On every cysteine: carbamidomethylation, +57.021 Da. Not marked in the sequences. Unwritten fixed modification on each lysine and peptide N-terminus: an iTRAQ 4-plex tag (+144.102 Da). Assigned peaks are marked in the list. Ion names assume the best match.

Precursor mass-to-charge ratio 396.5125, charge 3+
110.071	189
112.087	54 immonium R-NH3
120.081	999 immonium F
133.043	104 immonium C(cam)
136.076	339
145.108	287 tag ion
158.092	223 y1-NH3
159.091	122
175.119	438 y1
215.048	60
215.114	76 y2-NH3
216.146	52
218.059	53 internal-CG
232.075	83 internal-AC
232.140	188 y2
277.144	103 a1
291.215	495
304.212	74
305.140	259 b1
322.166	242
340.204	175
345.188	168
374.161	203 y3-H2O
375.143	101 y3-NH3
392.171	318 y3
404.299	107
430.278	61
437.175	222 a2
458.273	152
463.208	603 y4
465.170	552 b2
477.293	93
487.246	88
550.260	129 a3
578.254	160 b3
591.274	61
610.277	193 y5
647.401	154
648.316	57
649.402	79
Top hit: CCLFACGR (99%)
Calculated monoisotopic mass: 1186.5167 Da
Mass error: -0.9 ppm
Explained intensity: 66%
Bonds covered: 7 of 7
Order not shown by the fragments: none

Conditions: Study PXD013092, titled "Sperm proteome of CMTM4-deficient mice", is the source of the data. The sample is from Mus musculus. Protease: trypsin. MS instrument: Q Exactive.